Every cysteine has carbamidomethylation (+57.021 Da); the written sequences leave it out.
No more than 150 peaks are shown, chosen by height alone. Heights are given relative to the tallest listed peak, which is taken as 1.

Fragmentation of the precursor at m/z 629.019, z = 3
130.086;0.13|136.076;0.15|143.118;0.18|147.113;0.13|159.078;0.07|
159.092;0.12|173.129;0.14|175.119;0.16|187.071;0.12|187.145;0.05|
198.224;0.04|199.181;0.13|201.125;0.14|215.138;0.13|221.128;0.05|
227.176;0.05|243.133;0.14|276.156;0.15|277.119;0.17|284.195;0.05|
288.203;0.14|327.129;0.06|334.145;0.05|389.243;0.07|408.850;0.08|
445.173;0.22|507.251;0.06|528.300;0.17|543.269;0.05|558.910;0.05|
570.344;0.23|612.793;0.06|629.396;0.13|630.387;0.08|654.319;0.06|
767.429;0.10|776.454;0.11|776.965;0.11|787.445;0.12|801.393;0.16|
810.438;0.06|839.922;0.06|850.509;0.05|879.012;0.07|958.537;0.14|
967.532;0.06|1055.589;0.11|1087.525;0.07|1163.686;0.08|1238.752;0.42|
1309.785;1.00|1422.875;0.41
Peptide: EGFELAVGRPEVVIIEK (confidence 0.99)
Monoisotopic mass: 1884.0357 Da | Explained intensity: 54% | Backbone bonds with an ion: 9 of 16 | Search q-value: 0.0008 | Residues the ladder does not order: E1-G2, G8-I14
Explained peaks: 1309.79: y12; 1238.75: y11; 1422.88: y13; 570.34: y10++; 445.17: b4-H2O; 277.12: FE internal; 276.16: y2; 243.13: EL internal; 147.11: y1; 199.18: II-CO internal; 130.09: y1-NH3; 215.14: EL-CO internal; 187.07: b2; 776.45: y14++; 159.08: a2; 389.24: y3; 227.18: II internal; 334.15: b3

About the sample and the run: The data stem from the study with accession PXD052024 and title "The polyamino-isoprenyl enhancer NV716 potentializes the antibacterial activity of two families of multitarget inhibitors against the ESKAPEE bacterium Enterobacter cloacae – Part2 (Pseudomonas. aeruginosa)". Sampled organism(s): Pseudomonas aeruginosa BWHPSA046. The sample: strain: PAO1; material: total cell lysate; extract: streptavidin enrichment of desthiobiotin-clicked proteins. The proteins were cleaved with trypsin. Instrument used: Q Exactive Plus. The peak lists were processed by MaxQuant, which moves fragments of known charge to their 1+ m/z.